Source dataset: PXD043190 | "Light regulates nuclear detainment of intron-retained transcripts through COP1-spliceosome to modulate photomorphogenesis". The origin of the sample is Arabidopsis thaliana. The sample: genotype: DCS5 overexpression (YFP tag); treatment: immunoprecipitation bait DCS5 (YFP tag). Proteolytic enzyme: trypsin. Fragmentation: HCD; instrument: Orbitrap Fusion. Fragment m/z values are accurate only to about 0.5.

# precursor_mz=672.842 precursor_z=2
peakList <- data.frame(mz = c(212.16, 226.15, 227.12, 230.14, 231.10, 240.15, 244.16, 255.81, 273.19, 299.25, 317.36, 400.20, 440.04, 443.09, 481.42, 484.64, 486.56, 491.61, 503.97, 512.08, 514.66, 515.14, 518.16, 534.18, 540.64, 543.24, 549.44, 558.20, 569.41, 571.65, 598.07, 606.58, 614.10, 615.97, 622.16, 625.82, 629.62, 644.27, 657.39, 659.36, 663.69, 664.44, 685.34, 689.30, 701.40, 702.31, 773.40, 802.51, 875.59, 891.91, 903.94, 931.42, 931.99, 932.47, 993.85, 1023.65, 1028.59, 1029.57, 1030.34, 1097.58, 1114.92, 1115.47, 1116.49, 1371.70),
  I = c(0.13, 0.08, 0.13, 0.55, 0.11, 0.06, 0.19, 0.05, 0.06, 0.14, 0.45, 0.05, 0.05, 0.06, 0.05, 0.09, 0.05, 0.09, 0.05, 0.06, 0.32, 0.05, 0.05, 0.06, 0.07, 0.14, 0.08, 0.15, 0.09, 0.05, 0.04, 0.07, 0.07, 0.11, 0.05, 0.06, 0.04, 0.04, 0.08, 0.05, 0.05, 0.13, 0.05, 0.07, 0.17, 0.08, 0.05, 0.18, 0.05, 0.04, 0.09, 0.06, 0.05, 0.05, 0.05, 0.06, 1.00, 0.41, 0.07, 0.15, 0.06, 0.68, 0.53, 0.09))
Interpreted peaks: 1028.59: y(9), 1115.47: y(10), 230.14: b(2), 1116.49: y(10) 13C, 317.36: b(3), 1029.57: y(9) 13C, 514.66: y(9)^2, 244.16: y(2), 802.51: y(7), 701.40: y(6), 558.20: y(10)^2, 1097.58: y(10)-H2O, 543.24: b(5), 299.25: b(3)-H2O, 227.12: y(2)-NH3, 212.16: b(2)-H2O, 226.15: y(2)-H2O, 702.31: y(6) 13C, 931.42: y(8), 644.27: b(6)
Candidate: TKSPETSQNQPK, very strong
Chemical formula: C55H93N17O22
Theoretical neutral mass: 1343.6681 Da
Explained intensity: 67%
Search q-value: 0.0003
Neutral mass: 1343.669 Da